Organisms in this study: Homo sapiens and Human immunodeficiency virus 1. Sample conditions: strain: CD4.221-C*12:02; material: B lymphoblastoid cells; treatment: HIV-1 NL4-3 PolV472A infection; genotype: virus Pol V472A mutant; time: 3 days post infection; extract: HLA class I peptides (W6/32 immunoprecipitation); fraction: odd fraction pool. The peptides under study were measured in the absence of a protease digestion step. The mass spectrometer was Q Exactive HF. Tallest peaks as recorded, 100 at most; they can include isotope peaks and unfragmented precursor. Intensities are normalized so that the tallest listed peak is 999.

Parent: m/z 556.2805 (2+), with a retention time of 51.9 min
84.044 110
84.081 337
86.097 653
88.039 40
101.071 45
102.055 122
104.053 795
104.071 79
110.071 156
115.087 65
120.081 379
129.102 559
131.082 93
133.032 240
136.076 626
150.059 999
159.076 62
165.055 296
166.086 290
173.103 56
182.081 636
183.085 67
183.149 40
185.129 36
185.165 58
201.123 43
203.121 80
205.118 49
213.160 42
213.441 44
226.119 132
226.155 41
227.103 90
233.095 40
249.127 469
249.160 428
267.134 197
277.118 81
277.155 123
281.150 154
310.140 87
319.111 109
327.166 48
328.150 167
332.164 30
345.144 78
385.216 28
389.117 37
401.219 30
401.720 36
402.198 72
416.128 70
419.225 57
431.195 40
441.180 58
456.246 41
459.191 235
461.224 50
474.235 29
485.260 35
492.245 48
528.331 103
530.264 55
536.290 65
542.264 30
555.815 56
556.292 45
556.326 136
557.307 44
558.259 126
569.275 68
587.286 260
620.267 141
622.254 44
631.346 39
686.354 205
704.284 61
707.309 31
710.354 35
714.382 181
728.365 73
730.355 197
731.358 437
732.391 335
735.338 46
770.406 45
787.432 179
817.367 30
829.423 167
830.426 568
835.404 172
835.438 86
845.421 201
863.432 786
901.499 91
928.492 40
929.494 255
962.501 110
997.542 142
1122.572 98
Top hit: YLKPETMVM (secure, 99%)
Molecular formula: C50H82N10O14S2
Error: +1.0 ppm
Intensity explained: 46%
Species: Homo sapiens
Stretches of unproven order: Y1-L2, P4-E5
Matched peaks: Imm-E-H2O at 84.044, Imm-K-NH3 at 84.081, Imm-L/I at 86.097, Imm-E at 102.055, Imm-M at 104.053, Imm-Y at 136.076, y1 at 150.059, y2 at 249.127, a2 at 249.160, b2 at 277.155, internal-PET-H2O at 310.140, internal-PET at 328.150, internal-TMV at 332.164, internal-KPET at 456.246, internal-PETM at 459.191, internal-PETMV at 558.259, b5 at 631.346, y6 at 707.309, b6-H2O at 714.382, b6 at 732.391, y7 at 835.404, a7 at 835.438, b7-H2O at 845.421, b7 at 863.432, b8 at 962.501